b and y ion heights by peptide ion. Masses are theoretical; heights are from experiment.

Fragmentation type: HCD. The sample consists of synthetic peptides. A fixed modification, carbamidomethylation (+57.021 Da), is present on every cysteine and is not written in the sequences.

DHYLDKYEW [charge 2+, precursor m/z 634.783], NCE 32
m/z = 1064.468 | relInt = 7 | id = b8
m/z = 1016.472 | relInt = 14 | id = y7
m/z = 935.426 | relInt = 6 | id = b7
m/z = 853.409 | relInt = 10 | id = y6
m/z = 772.362 | relInt = 7 | id = b6
m/z = 740.325 | relInt = 7 | id = y5
m/z = 644.267 | relInt = 18 | id = b5
m/z = 625.298 | relInt = 7 | id = y4
m/z = 577.269 | relInt = 7 | id = y8 2+
m/z = 532.738 | relInt = 9 | id = b8 2+
m/z = 529.241 | relInt = 11 | id = b4
m/z = 497.203 | relInt = 2 | id = y3
m/z = 468.217 | relInt = 3 | id = b7 2+
m/z = 416.156 | relInt = 40 | id = b3
m/z = 334.140 | relInt = 3 | id = y2
m/z = 253.093 | relInt = 100 | id = b2
m/z = 205.097 | relInt = 17 | id = y1

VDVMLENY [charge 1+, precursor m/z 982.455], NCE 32
m/z = 801.381 | relInt = 1 | id = b7
m/z = 687.338 | relInt = 5 | id = b6
m/z = 669.291 | relInt = 2 | id = y5
m/z = 558.296 | relInt = 10 | id = b5
m/z = 538.251 | relInt = 2 | id = y4
m/z = 445.212 | relInt = 22 | id = b4
m/z = 425.167 | relInt = 2 | id = y3
m/z = 314.171 | relInt = 100 | id = b3
m/z = 296.124 | relInt = 19 | id = y2
m/z = 215.103 | relInt = 24 | id = b2
m/z = 182.081 | relInt = 6 | id = y1

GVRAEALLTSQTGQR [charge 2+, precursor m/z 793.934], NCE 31
m/z = 1430.771 | relInt = 27 | id = y13
m/z = 1412.749 | relInt = 32 | id = b14
m/z = 1274.670 | relInt = 73 | id = y12
m/z = 1227.669 | relInt = 17 | id = b12
m/z = 1203.633 | relInt = 33 | id = y11
m/z = 1126.621 | relInt = 21 | id = b11
m/z = 1074.590 | relInt = 73 | id = y10
m/z = 1003.553 | relInt = 43 | id = y9
m/z = 998.563 | relInt = 13 | id = b10
m/z = 911.531 | relInt = 22 | id = b9
m/z = 890.469 | relInt = 65 | id = y8
m/z = 810.483 | relInt = 52 | id = b8
m/z = 777.385 | relInt = 80 | id = y7
m/z = 765.423 | relInt = 13 | id = y14 2+
m/z = 715.889 | relInt = 18 | id = y13 2+
m/z = 697.399 | relInt = 28 | id = b7
m/z = 676.337 | relInt = 34 | id = y6
m/z = 589.305 | relInt = 14 | id = y5
m/z = 584.315 | relInt = 21 | id = b6
m/z = 513.278 | relInt = 67 | id = b5
m/z = 461.247 | relInt = 14 | id = y4
m/z = 456.269 | relInt = 10 | id = b9 2+
m/z = 360.199 | relInt = 17 | id = y3
m/z = 313.198 | relInt = 52 | id = b3
m/z = 175.119 | relInt = 100 | id = y1
m/z = 157.097 | relInt = 15 | id = b2

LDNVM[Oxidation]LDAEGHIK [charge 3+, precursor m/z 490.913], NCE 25
m/z = 1211.536 | relInt = 2 | id = b11
m/z = 1128.572 | relInt = 3 | id = y10
m/z = 1029.503 | relInt = 31 | id = y9
m/z = 888.413 | relInt = 2 | id = b8
m/z = 882.468 | relInt = 40 | id = y8
m/z = 817.376 | relInt = 9 | id = b7
m/z = 769.384 | relInt = 64 | id = y7
m/z = 702.349 | relInt = 6 | id = b6
m/z = 679.324 | relInt = 100 | id = y12 2+
m/z = 662.814 | relInt = 2 | id = b12 2+
m/z = 654.357 | relInt = 67 | id = y6
m/z = 621.811 | relInt = 66 | id = y11 2+
m/z = 606.272 | relInt = 4 | id = b11 2+
m/z = 589.265 | relInt = 46 | id = b5
m/z = 583.320 | relInt = 33 | id = y5
m/z = 564.790 | relInt = 30 | id = y10 2+
m/z = 515.255 | relInt = 43 | id = y9 2+
m/z = 454.277 | relInt = 34 | id = y4
m/z = 442.230 | relInt = 25 | id = b4
m/z = 441.738 | relInt = 9 | id = y8 2+
m/z = 397.256 | relInt = 4 | id = y3
m/z = 385.196 | relInt = 9 | id = y7 2+
m/z = 343.161 | relInt = 17 | id = b3
m/z = 327.682 | relInt = 18 | id = y6 2+
m/z = 292.164 | relInt = 2 | id = y5 2+
m/z = 260.197 | relInt = 9 | id = y2
m/z = 229.118 | relInt = 54 | id = b2
m/z = 227.642 | relInt = 3 | id = y4 2+
m/z = 147.113 | relInt = 11 | id = y1

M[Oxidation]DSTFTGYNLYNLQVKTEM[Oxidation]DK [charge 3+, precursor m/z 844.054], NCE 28
m/z = 1384.678 | relInt = 18 | id = y11
m/z = 1221.614 | relInt = 20 | id = y10
m/z = 1192.060 | relInt = 4 | id = y20 2+
m/z = 1146.477 | relInt = 4 | id = b10
m/z = 1134.546 | relInt = 12 | id = y19 2+
m/z = 1107.571 | relInt = 10 | id = y9
m/z = 1091.030 | relInt = 16 | id = y18 2+
m/z = 1040.506 | relInt = 31 | id = y17 2+
m/z = 994.487 | relInt = 16 | id = y8
m/z = 966.972 | relInt = 35 | id = y16 2+
m/z = 916.448 | relInt = 35 | id = y15 2+
m/z = 887.938 | relInt = 16 | id = y14 2+
m/z = 866.429 | relInt = 18 | id = y7
m/z = 806.406 | relInt = 24 | id = y13 2+
m/z = 767.360 | relInt = 25 | id = y6
m/z = 749.385 | relInt = 12 | id = y12 2+
m/z = 699.265 | relInt = 4 | id = b6
m/z = 692.842 | relInt = 14 | id = y11 2+
m/z = 639.265 | relInt = 20 | id = y5
m/z = 611.311 | relInt = 8 | id = y10 2+
m/z = 598.218 | relInt = 4 | id = b5
m/z = 554.289 | relInt = 4 | id = y9 2+
m/z = 538.218 | relInt = 8 | id = y4
m/z = 451.149 | relInt = 8 | id = b4
m/z = 409.175 | relInt = 10 | id = y3
m/z = 350.102 | relInt = 24 | id = b3
m/z = 263.070 | relInt = 100 | id = b2
m/z = 262.140 | relInt = 4 | id = y2
m/z = 147.113 | relInt = 8 | id = y1

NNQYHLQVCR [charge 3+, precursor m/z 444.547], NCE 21
m/z = 812.420 | relInt = 3 | id = y6
m/z = 675.361 | relInt = 15 | id = y5
m/z = 609.296 | relInt = 66 | id = y9 2+
m/z = 562.277 | relInt = 16 | id = y4
m/z = 552.274 | relInt = 62 | id = y8 2+
m/z = 488.245 | relInt = 100 | id = y7 2+
m/z = 434.218 | relInt = 31 | id = y3
m/z = 406.713 | relInt = 30 | id = y6 2+
m/z = 357.152 | relInt = 9 | id = b3
m/z = 338.184 | relInt = 11 | id = y5 2+
m/z = 335.150 | relInt = 19 | id = y2
m/z = 229.093 | relInt = 18 | id = b2
m/z = 217.613 | relInt = 3 | id = y3 2+
m/z = 175.119 | relInt = 3 | id = y1

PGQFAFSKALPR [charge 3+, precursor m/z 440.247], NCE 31
m/z = 1036.594 | relInt = 11 | id = y9
m/z = 889.525 | relInt = 18 | id = y8
m/z = 818.488 | relInt = 25 | id = y7
m/z = 735.346 | relInt = 1 | id = b7
m/z = 671.420 | relInt = 45 | id = y6
m/z = 648.314 | relInt = 5 | id = b6
m/z = 611.341 | relInt = 65 | id = y11 2+
m/z = 584.388 | relInt = 27 | id = y5
m/z = 582.830 | relInt = 7 | id = y10 2+
m/z = 518.801 | relInt = 31 | id = y9 2+
m/z = 501.246 | relInt = 19 | id = b5
m/z = 467.743 | relInt = 2 | id = b9 2+
m/z = 456.293 | relInt = 100 | id = y4
m/z = 445.266 | relInt = 16 | id = y8 2+
m/z = 430.208 | relInt = 16 | id = b4
m/z = 409.748 | relInt = 15 | id = y7 2+
m/z = 385.256 | relInt = 25 | id = y3
m/z = 336.214 | relInt = 13 | id = y6 2+
m/z = 292.698 | relInt = 10 | id = y5 2+
m/z = 283.140 | relInt = 30 | id = b3
m/z = 272.172 | relInt = 26 | id = y2
m/z = 175.119 | relInt = 9 | id = y1
m/z = 155.081 | relInt = 13 | id = b2

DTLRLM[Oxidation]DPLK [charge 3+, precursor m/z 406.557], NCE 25
m/z = 861.413 | relInt = 1 | id = b7
m/z = 746.387 | relInt = 2 | id = b6
m/z = 732.396 | relInt = 3 | id = y6
m/z = 619.312 | relInt = 2 | id = y5
m/z = 599.351 | relInt = 2 | id = b5
m/z = 551.818 | relInt = 12 | id = y9 2+
m/z = 501.294 | relInt = 100 | id = y8 2+
m/z = 486.267 | relInt = 2 | id = b4
m/z = 472.277 | relInt = 6 | id = y4
m/z = 444.752 | relInt = 23 | id = y7 2+
m/z = 431.210 | relInt = 2 | id = b7 2+
m/z = 373.697 | relInt = 2 | id = b6 2+
m/z = 357.250 | relInt = 50 | id = y3
m/z = 260.197 | relInt = 3 | id = y2
m/z = 243.637 | relInt = 2 | id = b4 2+
m/z = 217.082 | relInt = 15 | id = b2
m/z = 179.128 | relInt = 1 | id = y3 2+
m/z = 147.113 | relInt = 14 | id = y1

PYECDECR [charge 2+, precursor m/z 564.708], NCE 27
m/z = 1031.356 | relInt = 62 | id = y7
m/z = 868.292 | relInt = 100 | id = y6
m/z = 794.266 | relInt = 2 | id = b6
m/z = 739.250 | relInt = 46 | id = y5
m/z = 665.224 | relInt = 7 | id = b5
m/z = 579.219 | relInt = 11 | id = y4
m/z = 550.197 | relInt = 3 | id = b4
m/z = 516.182 | relInt = 9 | id = y7 2+
m/z = 464.192 | relInt = 17 | id = y3
m/z = 434.650 | relInt = 2 | id = y6 2+
m/z = 390.166 | relInt = 19 | id = b3
m/z = 335.150 | relInt = 7 | id = y2
m/z = 261.123 | relInt = 37 | id = b2
m/z = 175.119 | relInt = 6 | id = y1

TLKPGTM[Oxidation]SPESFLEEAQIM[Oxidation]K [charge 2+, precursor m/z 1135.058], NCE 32
m/z = 1975.968 | relInt = 5 | id = b18
m/z = 1926.882 | relInt = 6 | id = y17
m/z = 1862.884 | relInt = 21 | id = b17
m/z = 1734.825 | relInt = 7 | id = b16
m/z = 1534.746 | relInt = 5 | id = b14
m/z = 1524.725 | relInt = 7 | id = y13
m/z = 1437.693 | relInt = 21 | id = y12
m/z = 1292.619 | relInt = 6 | id = b12
m/z = 1211.598 | relInt = 8 | id = y10
m/z = 1145.551 | relInt = 3 | id = b11
m/z = 1124.566 | relInt = 5 | id = y9
m/z = 1058.519 | relInt = 6 | id = b10
m/z = 1027.992 | relInt = 17 | id = y18 2+
m/z = 977.497 | relInt = 7 | id = y8
m/z = 963.945 | relInt = 77 | id = y17 2+
m/z = 931.946 | relInt = 100 | id = b17 2+
m/z = 864.413 | relInt = 10 | id = y7
m/z = 832.398 | relInt = 13 | id = b15 2+
m/z = 745.391 | relInt = 5 | id = b7
m/z = 735.371 | relInt = 13 | id = y6
m/z = 719.350 | relInt = 6 | id = y12 2+
m/z = 606.328 | relInt = 17 | id = y5
m/z = 598.356 | relInt = 6 | id = b6
m/z = 535.291 | relInt = 15 | id = y4
m/z = 440.287 | relInt = 5 | id = b4
m/z = 407.232 | relInt = 37 | id = y3
m/z = 343.234 | relInt = 25 | id = b3
m/z = 294.148 | relInt = 67 | id = y2
m/z = 215.139 | relInt = 10 | id = b2
m/z = 147.113 | relInt = 8 | id = y1

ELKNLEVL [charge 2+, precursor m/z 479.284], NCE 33
m/z = 826.467 | relInt = 9 | id = b7
m/z = 727.398 | relInt = 28 | id = b6
m/z = 598.356 | relInt = 10 | id = b5
m/z = 485.272 | relInt = 17 | id = b4
m/z = 231.170 | relInt = 21 | id = y2
m/z = 132.102 | relInt = 100 | id = y1